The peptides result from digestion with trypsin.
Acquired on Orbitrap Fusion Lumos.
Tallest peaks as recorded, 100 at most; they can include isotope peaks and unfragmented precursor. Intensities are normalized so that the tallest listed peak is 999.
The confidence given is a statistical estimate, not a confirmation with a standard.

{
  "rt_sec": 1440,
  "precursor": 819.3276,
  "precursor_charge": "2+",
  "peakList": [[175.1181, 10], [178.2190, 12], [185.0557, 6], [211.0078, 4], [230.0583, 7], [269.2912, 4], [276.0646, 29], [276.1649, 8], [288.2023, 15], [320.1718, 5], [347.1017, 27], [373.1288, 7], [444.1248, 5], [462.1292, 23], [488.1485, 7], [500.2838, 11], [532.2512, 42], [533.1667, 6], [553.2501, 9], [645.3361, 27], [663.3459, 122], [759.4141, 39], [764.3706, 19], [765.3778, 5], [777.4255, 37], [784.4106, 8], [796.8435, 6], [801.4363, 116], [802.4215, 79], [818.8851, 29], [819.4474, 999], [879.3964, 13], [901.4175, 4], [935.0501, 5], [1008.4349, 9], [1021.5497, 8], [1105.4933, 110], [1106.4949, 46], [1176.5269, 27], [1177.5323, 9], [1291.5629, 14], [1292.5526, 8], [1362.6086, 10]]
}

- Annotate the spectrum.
  175.1181 y1 | 276.1649 y2 | 764.3706 y6 | 879.3964 y7 | 1008.4349 y8 | 1105.4933 y9 | 553.2501 y9²⁺ | 1176.5269 y10 | 1291.5629 y11 | 1362.6086 y12 | 276.0646 b2 | 347.1017 b3 | 462.1292 b4 | 533.1667 b5 | 444.1248 b4-H2O | 765.3778 y6 iso1 | 1106.4949 y9 iso1 | 1177.5323 y10 iso1

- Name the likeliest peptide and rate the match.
  C[+57.0215]DADAPEDQC[+57.0215]TVTR
Assignment confidence: almost certain, 99%